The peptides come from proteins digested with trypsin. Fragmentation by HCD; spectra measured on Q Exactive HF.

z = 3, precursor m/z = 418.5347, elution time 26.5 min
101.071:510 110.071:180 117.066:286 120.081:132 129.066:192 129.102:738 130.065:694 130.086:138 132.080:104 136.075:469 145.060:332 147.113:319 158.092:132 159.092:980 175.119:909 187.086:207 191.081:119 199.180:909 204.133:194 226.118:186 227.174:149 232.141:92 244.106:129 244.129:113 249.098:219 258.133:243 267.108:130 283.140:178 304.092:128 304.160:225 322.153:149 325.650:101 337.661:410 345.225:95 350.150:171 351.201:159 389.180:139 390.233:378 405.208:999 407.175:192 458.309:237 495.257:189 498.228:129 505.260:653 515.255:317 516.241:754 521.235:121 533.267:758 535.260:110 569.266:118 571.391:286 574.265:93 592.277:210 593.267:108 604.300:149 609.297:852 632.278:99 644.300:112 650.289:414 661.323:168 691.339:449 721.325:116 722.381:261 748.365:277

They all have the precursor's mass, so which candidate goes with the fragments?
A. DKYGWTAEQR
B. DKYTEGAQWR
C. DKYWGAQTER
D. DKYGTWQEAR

C, DKYWGAQTER.

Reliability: 99%
Interpreted peaks: 101.071: imm Q | 136.075: imm Y | 158.092: y1-NH3 | 159.092: imm W | 175.119: y1 | 226.118: b2-H2O | 244.129: b2 | 258.133: y4-H2O++ | 283.140: y7+++ | 304.160: y2 | 325.650: b5++ | 389.180: b3-H2O | 405.208: y3 | 515.255: y4-H2O | 516.241: y4-NH3 | 533.267: y4 | 535.260: internal-KYWG | 593.267: b4 | 604.300: y5 | 632.278: b5-H2O | 644.300: y6-NH3 | 650.289: b5 | 661.323: y6 | 721.325: b6
Likely co-fragmented peptide: IINGSFGK (2+), giving 147.113: y1 | 204.133: y2 | 227.174: b2 | 351.201: y3 | 495.257: y5 | 609.297: y6 | 722.381: y7